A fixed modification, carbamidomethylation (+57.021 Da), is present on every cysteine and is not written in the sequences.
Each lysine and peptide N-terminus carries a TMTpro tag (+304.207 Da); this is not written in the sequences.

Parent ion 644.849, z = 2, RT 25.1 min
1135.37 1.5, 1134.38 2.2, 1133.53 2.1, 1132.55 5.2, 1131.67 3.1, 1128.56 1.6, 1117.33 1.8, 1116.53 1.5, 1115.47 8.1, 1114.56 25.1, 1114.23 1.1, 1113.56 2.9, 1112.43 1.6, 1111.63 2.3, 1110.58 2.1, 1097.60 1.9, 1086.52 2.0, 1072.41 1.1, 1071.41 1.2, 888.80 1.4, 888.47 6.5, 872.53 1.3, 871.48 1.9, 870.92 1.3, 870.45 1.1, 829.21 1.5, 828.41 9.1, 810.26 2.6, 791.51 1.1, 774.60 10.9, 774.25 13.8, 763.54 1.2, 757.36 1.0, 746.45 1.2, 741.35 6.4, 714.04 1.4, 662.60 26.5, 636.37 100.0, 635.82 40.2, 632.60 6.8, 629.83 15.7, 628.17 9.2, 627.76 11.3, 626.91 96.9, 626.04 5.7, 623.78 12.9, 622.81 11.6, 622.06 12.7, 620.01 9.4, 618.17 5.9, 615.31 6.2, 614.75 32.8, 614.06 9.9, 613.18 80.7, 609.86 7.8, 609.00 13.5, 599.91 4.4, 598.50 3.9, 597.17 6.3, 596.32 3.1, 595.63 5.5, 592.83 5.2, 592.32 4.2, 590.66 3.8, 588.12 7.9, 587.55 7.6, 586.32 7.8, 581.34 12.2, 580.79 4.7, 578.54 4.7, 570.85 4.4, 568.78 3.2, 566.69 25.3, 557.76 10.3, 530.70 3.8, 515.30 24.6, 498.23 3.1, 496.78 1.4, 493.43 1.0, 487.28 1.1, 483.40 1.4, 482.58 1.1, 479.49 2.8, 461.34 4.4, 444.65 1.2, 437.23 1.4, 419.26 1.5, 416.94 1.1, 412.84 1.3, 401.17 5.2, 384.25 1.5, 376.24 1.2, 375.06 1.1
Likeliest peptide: RSPENPER, probability 98%
Formula: C47[13C]7H90N16[15N]2O18 | Monoisotopic mass: 1287.6856 Da | Bond coverage: 5 of 7 | From protein: Multi-component regulatory system-10 (KY5_1428c, A0A291Q4M0) | Location: 34-41 | Organism: Streptomyces formicae | Residues the ladder does not order: P3-E4, P6-E7
Labelled peaks: 401.17 y3, 461.34 b1, 498.23 y4-NH3, 515.30 y4, 635.82 prec-H2O²⁺, 741.35 y6, 774.60 b4, 828.41 y7, 829.21 y7 isotope, 888.47 b5, 1114.56 b7, 1115.47 b7 isotope

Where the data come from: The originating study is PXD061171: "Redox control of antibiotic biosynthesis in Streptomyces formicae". The sample was obtained from Streptomyces formicae. Conditions of this sample: material: whole-cell biomass; medium: SFM agar; time: 5 days growth. Proteolysis: trypsin. Instrument = Orbitrap Eclipse; fragmentation = CID. Fragment masses are of low resolution, good to about 0.5 m/z.